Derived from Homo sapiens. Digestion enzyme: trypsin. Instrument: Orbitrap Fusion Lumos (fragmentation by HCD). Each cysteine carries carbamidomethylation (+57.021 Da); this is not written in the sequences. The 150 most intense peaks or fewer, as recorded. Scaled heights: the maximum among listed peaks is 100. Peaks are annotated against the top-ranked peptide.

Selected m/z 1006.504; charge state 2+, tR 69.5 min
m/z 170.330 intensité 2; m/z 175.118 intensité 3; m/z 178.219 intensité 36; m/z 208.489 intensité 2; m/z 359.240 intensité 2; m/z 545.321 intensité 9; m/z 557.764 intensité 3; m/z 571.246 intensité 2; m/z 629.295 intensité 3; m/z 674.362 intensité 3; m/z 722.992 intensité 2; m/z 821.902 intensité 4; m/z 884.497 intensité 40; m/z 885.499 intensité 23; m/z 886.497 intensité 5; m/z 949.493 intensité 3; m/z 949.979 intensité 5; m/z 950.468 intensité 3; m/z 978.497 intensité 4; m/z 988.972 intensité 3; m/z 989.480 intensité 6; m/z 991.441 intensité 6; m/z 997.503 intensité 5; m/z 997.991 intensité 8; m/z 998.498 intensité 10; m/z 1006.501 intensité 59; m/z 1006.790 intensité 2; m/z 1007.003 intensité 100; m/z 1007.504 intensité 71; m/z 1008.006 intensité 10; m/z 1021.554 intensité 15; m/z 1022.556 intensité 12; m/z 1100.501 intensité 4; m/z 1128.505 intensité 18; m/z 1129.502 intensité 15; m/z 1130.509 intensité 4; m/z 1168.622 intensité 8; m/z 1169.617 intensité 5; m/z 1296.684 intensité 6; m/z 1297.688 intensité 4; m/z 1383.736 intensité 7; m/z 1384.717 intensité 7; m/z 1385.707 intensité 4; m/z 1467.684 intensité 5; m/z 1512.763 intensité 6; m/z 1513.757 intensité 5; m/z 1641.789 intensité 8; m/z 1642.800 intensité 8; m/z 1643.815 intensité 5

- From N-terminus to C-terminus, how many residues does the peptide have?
  Its length is 15 residues.

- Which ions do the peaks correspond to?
  175.118 (y1) | 359.240 (y3) | 545.321 (y4) | 629.295 (b4) | 674.362 (y5) | 884.497 (y7) | 885.499 (y7+i) | 886.497 (y7+2i) | 991.441 (b7) | 997.503 (precursor-H2O^2) | 997.991 (precursor-NH3^2) | 998.498 (precursor-NH3^2+i) | 1006.501 (precursor^2) | 1007.003 (precursor^2+i) | 1007.504 (precursor^2+2i) | 1008.006 (precursor^2+3i) | 1021.554 (y8) | 1022.556 (y8+i) | 1128.505 (b8) | 1129.502 (b8+i) | 1130.509 (b8+2i) | 1168.622 (y9) | 1169.617 (y9+i) | 1296.684 (y10) | 1297.688 (y10+i) | 1467.684 (b11) | 1512.763 (y12) | 1513.757 (y12+i) | 1641.789 (y13) | 1642.800 (y13+i) | 1643.815 (y13+2i)

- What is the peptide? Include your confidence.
  K[GG]QEESQFHPLEWLAR
Probability: 99%

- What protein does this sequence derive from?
  E3 ubiquitin-protein ligase RNF213 (RNF213, Q63HN8), residues 3592 to 3606.